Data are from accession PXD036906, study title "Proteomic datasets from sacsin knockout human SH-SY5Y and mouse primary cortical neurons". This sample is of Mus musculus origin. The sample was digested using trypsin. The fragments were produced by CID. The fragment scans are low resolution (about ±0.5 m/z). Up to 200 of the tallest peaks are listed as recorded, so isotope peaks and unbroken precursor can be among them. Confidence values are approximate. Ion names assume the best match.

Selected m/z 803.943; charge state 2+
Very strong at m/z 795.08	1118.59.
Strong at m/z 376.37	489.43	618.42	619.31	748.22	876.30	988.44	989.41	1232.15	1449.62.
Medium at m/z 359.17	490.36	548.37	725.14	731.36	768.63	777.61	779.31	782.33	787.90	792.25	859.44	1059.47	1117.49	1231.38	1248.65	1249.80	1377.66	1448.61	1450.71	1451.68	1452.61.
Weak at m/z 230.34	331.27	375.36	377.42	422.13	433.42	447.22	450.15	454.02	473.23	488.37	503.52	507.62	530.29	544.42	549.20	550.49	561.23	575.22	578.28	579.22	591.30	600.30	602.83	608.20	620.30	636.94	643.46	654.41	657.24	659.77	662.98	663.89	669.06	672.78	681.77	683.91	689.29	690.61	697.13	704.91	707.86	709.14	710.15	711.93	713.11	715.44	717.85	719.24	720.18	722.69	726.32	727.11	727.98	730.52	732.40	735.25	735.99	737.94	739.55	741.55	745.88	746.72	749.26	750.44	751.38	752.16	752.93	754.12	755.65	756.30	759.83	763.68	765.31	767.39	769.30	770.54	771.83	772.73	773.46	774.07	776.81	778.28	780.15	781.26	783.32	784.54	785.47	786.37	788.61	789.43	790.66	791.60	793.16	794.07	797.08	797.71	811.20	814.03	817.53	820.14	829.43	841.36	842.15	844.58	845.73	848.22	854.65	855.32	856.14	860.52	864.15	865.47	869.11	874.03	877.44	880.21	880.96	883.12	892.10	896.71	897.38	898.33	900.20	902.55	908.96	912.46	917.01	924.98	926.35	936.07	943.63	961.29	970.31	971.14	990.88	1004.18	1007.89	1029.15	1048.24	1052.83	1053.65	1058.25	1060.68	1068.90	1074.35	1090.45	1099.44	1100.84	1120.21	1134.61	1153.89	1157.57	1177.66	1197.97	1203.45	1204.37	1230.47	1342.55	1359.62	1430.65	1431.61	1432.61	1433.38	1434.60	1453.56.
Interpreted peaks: 331.27 -> a1 | 359.17 -> b1 | 376.37 -> y1 | 377.42 -> y1 isotope | 489.43 -> y2 | 591.30 -> a3 | 600.30 -> y3-H2O | 618.42 -> y3 | 731.36 -> y4 | 732.40 -> y4 isotope | 748.22 -> b4 | 749.26 -> b4 isotope | 795.08 -> precursor-H2O^2+ | 859.44 -> y5 | 860.52 -> y5 isotope | 876.30 -> b5 | 877.44 -> b5 isotope | 988.44 -> y6 | 989.41 -> b6 | 1117.49 -> y7 | 1118.59 -> b7 | 1231.38 -> b8 | 1248.65 -> y8 | 1249.80 -> y8 isotope
Rank 1: (+229.16)-EMEEQIEIK(+229.16)
Assignment confidence: 99%
Alternative assignments: none
Protein's organism: Mus musculus
Measured neutral mass: 1605.871 Da
Order not fixed by the main ion series: none